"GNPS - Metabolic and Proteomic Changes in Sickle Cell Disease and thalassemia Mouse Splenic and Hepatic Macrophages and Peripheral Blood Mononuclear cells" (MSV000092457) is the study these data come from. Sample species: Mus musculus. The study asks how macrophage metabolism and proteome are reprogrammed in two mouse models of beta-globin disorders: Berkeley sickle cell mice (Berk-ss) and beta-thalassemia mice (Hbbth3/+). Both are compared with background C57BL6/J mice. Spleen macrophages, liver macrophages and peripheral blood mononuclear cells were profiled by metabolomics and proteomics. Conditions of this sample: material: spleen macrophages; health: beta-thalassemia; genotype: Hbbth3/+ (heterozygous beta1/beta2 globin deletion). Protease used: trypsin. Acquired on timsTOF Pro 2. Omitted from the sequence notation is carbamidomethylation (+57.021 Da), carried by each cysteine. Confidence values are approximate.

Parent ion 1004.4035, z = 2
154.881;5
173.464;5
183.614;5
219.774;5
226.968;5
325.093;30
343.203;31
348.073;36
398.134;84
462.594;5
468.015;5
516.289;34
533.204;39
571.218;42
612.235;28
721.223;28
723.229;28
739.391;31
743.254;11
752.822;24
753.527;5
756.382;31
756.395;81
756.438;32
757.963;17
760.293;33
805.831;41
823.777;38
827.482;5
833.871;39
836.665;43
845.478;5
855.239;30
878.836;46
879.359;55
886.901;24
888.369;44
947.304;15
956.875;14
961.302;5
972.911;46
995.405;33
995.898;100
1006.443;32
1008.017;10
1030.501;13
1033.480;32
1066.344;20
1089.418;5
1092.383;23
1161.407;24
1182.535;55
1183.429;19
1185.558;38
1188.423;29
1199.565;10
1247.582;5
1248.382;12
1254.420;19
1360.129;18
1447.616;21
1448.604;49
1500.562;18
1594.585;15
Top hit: M(ox)SYYCSGNSDAPGSTAAPR (0.50)
Fragment matches:
y3	343.20
y8	756.40
y15	1447.62
y16++	805.83
b3	398.13
b5	721.22
b9	1066.34
b15	1594.59
y13-H2O	1182.54
b8-H2O	961.30
precursor-H2O++	995.41
precursor-NH3++	995.90